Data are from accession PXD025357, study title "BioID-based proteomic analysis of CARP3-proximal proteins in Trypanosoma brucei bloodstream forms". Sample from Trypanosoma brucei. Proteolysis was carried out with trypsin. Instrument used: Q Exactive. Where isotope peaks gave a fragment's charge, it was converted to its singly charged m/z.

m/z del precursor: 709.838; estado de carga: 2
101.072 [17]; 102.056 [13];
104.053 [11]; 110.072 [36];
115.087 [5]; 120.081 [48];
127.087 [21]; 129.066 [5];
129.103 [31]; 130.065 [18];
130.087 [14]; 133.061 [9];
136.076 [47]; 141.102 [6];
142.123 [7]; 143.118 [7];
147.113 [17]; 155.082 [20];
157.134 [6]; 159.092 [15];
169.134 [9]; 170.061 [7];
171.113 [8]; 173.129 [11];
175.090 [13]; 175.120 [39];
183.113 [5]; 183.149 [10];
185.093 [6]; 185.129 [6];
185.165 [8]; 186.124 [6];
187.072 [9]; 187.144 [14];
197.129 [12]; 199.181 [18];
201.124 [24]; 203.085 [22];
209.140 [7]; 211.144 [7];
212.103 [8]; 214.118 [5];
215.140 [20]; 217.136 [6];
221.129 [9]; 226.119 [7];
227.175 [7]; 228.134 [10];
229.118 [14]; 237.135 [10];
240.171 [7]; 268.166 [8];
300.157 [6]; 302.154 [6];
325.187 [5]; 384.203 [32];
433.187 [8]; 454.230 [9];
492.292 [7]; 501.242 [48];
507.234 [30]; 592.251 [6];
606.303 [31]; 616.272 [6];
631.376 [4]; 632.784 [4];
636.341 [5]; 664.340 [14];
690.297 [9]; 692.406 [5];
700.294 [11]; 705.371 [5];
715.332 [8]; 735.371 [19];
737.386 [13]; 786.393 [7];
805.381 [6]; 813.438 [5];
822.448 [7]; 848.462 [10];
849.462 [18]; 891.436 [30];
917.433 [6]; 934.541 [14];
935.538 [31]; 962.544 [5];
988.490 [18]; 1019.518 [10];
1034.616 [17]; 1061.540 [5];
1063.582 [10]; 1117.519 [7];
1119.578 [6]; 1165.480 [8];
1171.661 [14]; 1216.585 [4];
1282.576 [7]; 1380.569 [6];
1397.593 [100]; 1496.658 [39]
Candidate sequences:
1. AMVEAMFSYLEK, 99%
Modifications: none
Monoisotopic mass: 1417.6622 Da
Bonds covered: 6 of 11
Species: Trypanosoma brucei
Observed mass: 1417.661 Da
Order not fixed by the main ion series: A1-M2, F7-E11
Ion assignments: 147.113 -> y1, 786.393 -> y6, 917.433 -> y7, 988.490 -> y8, 1117.519 -> y9, 1216.585 -> y10, 203.085 -> b2, 302.154 -> b3, 129.103 -> y1-18, 130.087 -> y1-17, 175.090 -> a2, 102.056 -> immonium E, 104.053 -> immonium M, 120.081 -> immonium F, 136.076 -> immonium Y